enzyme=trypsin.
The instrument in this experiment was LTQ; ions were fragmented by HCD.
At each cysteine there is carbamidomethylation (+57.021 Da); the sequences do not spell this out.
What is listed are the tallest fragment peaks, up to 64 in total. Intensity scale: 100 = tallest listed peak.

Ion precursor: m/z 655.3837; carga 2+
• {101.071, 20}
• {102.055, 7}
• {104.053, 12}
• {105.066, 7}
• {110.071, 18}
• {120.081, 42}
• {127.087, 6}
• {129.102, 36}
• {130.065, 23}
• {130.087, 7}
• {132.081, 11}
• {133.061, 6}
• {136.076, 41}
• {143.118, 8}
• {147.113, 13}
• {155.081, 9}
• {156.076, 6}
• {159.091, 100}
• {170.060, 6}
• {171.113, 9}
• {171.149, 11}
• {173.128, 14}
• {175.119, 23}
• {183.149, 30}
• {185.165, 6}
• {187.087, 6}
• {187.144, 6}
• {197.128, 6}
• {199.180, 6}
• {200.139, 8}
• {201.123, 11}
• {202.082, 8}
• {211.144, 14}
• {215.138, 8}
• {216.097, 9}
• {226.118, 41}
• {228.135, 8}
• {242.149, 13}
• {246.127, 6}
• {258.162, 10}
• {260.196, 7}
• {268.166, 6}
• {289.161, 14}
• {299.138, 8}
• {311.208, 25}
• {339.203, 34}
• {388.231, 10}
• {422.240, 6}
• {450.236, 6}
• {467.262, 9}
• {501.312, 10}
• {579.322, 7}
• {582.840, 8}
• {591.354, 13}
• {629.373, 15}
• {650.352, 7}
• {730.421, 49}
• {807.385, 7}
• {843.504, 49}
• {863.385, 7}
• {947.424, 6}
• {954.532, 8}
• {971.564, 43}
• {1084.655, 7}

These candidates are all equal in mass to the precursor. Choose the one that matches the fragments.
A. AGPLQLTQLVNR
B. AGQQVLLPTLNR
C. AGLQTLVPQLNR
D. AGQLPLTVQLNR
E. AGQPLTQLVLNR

AGPLQLTQLVNR, listed as A. In terms of matched b and y ions, the counts are 13 for A, 3 for B, 4 for C, 7 for D and 6 for E.

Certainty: 0.99
Fragment annotation: 175.119 = y(1), 289.161 = y(2), 388.231 = y(3), 501.312 = y(4), 629.373 = y(5), 730.421 = y(6), 843.504 = y(7), 971.564 = y(8), 1084.655 = y(9), 591.354 = y(10)²⁺, 226.118 = b(3), 339.203 = b(4), 467.262 = b(5), 954.532 = y(8)-NH3, 582.840 = y(10)-NH3²⁺, 450.236 = b(5)-NH3, 101.071 = a(2), 311.208 = a(4), 268.166 = GPL internal